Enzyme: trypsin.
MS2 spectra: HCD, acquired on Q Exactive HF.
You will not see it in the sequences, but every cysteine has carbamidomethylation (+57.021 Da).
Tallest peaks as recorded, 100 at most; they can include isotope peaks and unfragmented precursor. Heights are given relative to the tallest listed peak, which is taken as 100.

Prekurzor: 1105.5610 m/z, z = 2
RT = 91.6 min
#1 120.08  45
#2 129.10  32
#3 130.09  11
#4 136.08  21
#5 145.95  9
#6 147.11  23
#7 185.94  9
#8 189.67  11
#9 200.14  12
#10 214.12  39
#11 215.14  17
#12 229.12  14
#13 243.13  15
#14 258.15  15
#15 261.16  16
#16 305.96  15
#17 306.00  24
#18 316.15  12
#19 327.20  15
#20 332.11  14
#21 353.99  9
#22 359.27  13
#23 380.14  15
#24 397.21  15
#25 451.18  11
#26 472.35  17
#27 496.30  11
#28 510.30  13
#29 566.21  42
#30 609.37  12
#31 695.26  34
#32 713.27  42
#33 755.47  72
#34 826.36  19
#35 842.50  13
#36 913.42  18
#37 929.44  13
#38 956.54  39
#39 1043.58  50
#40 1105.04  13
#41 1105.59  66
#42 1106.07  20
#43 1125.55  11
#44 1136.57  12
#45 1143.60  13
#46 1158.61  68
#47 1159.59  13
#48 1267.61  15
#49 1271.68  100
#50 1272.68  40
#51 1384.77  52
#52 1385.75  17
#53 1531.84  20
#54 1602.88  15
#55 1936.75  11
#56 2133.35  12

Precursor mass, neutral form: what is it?
By the relation M = (m/z − 1.00728) × 2, M is 2209.107 Da.

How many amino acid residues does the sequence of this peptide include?
21 amino acid residues.

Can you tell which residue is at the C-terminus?
It is lysine (K).

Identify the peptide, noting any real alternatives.
IDSEYAFILDSGGSPGEIIVK - very high

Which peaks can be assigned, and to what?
[(1271.68, "y13"), (755.47, "y7"), (1158.61, "y12"), (1384.77, "y14"), (1043.58, "y11"), (120.08, "Imm-F"), (1272.68, "y13 iso1"), (956.54, "y10"), (129.10, "y1-18"), (147.11, "y1"), (136.08, "Imm-Y"), (1531.84, "y15"), (826.36, "b7"), (472.35, "y4"), (215.14, "int EI-28"), (261.16, "int FI"), (1602.88, "y16"), (397.21, "int PGEI"), (243.13, "int EI"), (380.14, "int SEY"), (229.12, "b2"), (332.11, "int DSE"), (842.50, "y8"), (359.27, "y3"), (510.30, "int PGEII"), (316.15, "b3"), (451.18, "int SEYA"), (130.09, "y1-17")]

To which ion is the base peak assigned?
The signal at m/z 1271.68 corresponds to y13, namely the last 13 residues (LDSGGSPGEIIVK), charge 1+.